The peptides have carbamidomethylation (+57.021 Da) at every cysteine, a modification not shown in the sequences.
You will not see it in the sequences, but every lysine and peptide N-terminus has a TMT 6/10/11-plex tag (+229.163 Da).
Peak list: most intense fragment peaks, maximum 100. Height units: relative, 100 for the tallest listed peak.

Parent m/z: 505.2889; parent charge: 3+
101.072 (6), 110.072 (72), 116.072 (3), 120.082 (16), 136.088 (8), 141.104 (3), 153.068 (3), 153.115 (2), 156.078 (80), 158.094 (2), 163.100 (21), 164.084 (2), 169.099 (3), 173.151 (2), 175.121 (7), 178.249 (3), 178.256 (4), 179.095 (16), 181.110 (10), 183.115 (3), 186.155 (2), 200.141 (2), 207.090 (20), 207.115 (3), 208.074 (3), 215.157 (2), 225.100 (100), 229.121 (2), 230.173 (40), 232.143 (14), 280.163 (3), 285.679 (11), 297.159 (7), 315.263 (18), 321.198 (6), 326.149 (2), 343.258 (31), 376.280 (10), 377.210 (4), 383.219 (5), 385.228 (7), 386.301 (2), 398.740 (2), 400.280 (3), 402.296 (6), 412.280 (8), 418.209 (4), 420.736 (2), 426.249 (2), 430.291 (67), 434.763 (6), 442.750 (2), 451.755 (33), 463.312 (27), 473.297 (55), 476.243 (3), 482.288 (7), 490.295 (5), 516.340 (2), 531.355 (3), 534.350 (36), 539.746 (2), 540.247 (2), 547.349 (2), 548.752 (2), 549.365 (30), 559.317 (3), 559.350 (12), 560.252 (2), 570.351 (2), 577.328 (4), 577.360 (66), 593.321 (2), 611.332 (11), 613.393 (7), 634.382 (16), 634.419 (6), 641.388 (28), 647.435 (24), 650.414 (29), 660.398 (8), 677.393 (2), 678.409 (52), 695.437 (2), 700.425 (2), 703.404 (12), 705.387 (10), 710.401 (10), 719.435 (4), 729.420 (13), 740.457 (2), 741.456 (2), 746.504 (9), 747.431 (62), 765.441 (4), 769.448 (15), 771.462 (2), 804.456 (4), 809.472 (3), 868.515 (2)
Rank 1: M(ox)LSQVVEVAHR
Conf.: probable
Not ruled out: n/a
Mods: oxidation on M1 | Elemental formula: C62[13C]4H113N18[15N]O19S | Precursor mass error: +10.8 ppm | Share of listed intensity explained: 17% | Backbone bonds with an ion: 9 of 10 | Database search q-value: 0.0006 | Protein match: DUF1836 domain-containing protein (Dhaf_2901, B8FYK1) | Location: 30-40 | Precursor neutral mass: 1512.845 Da | Specificity: one end was not made by the enzyme
Peak annotations: 101.07 immonium Q, 110.07 immonium H, 158.09 y1-NH3, 175.12 y1, 230.17 tag ion, 377.21 b1, 383.22 y3, 482.29 y4, 490.30 b2, 559.32 b3-H2O, 577.33 b3, 593.32 y5-H2O, 611.33 y5, 641.39 b4-CH4SO, 677.39 a4, 705.39 b4, 710.40 y6, 740.46 b5-CH4SO, 804.46 b5, 809.47 y7

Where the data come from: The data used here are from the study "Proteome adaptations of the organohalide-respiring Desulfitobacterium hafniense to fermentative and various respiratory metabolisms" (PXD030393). The origin of the sample is Desulfitobacterium hafniense DCB-2. Desulfitobacterium hafniense strain DCB-2 was grown in six conditions (pyruvate fermentation and five respiratory combinations of electron donors: pyruvate, lactate, H2; and acceptors: fumarate, the organohalide 3-chloro-4-hydroxyphenylacetate) to identify proteins linked to each energy metabolism. Triplicate cultures (18 samples) were split over two TMT10plex sets with a pooled bridge channel, each set fractionated into 12 OFF-Gel fractions. Recorded for this sample: strain: DCB-2; material: cells; extract: OFF-Gel peptide fraction; fraction: 10. The digest was prepared with trypsin. Acquisition details: instrument Orbitrap Fusion Lumos, fragmentation HCD.